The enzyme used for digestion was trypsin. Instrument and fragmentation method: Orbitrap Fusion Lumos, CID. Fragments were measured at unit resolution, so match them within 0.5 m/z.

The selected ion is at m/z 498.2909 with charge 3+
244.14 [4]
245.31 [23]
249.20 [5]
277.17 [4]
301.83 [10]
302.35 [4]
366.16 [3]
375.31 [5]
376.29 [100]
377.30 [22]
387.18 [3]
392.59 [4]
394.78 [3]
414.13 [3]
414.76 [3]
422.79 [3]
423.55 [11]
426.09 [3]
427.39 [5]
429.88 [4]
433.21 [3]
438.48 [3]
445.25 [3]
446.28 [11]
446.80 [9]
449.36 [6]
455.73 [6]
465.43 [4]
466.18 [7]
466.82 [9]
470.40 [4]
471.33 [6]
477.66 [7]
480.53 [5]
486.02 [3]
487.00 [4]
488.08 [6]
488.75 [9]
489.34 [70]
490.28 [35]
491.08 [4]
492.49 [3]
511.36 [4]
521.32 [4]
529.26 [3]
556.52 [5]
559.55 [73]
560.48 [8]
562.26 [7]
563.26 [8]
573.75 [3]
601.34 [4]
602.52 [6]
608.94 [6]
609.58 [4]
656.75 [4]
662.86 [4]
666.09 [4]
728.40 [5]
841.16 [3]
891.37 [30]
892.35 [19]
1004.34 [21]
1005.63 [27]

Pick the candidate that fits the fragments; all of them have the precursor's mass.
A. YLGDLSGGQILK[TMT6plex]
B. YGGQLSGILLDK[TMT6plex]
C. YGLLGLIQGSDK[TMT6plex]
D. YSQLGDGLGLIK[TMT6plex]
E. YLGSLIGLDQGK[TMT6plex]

Answer: A
Count of matched b and y ions: 14 for A, 5 for B, 4 for C, 9 for D and 7 for E.

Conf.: very strong, 99%
Interpreted peaks:
y1 +K[TMT6plex] 376.29
y2 +L 489.34
y2++ 245.31
y3 +I 602.52
y3++ 301.83
y6++ +GGQ 422.79
y10++ 608.94
b2 +YL 277.17
b5 +GDL 562.26
b9 891.37
b9++ 446.28
b10 +I 1004.34
b11++ +L 559.55
y2-H2O 471.33
a2 249.20
y1 M+1 377.30
b9 M+1 892.35